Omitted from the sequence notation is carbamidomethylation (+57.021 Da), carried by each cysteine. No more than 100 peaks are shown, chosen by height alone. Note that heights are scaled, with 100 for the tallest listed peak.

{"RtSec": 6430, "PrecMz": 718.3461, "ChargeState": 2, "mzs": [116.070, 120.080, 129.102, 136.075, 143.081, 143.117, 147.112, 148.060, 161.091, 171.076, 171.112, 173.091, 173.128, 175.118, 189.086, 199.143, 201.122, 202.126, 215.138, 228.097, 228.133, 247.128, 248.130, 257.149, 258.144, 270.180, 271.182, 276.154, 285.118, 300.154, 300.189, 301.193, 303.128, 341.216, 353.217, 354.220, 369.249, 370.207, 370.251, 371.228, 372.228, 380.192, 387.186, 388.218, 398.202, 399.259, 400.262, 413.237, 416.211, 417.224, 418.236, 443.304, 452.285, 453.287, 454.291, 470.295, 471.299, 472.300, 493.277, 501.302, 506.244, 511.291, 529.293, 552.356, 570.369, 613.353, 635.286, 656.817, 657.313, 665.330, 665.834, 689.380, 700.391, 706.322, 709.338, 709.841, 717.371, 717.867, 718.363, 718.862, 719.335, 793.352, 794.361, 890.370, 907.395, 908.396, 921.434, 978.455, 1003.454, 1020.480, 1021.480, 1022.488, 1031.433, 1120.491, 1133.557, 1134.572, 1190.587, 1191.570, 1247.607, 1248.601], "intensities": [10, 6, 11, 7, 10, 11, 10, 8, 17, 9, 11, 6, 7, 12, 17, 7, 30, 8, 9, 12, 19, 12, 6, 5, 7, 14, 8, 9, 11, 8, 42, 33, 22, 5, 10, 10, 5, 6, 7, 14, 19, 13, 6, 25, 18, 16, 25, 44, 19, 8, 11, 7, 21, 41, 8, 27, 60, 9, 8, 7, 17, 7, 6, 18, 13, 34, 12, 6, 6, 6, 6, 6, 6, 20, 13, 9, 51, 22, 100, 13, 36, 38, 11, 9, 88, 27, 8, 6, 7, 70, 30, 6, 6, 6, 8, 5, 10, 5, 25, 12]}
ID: STGGLLNSAETEEK (prob. 0.99)
Calculated monoisotopic mass: 1434.6838 Da
Precursor error: -4.3 ppm
Cleavage: one end was not made by the enzyme
Fragment annotation:
- y1-H2O+, 129.10
- y1+, 147.11
- a2+, 161.09
- b2-H2O+, 171.08
- b2+, 189.09
- b3-H2O+, 228.10
- internal GGL, 228.13
- y2-H2O+, 258.14
- y2+, 276.15
- b4-H2O+, 285.12
- b4+, 303.13
- internal LLN, 341.22
- y3-H2O+, 387.19
- a5+, 388.22
- b5-H2O+, 398.20
- b5+, 416.21
- a6+, 501.30
- y4+, 506.24
- b6+, 529.29
- y5+, 635.29
- y6+, 706.32
- p-H2O++, 709.34
- p-H2O++ isotope, 709.84
- y7+, 793.35
- y7+ isotope, 794.36
- y8-NH3+, 890.37
- y8+, 907.40
- y8+ isotope, 908.40
- y9-NH3+, 1003.45
- y9+, 1020.48
- y9+ isotope, 1021.48
- y9+ 2nd isotope, 1022.49
- y10+, 1133.56
- y11+, 1190.59
- y12+, 1247.61
- y12+ isotope, 1248.60

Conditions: The proteins had been digested by trypsin. The fragmentation method was HCD, and the measurements were made on Q Exactive.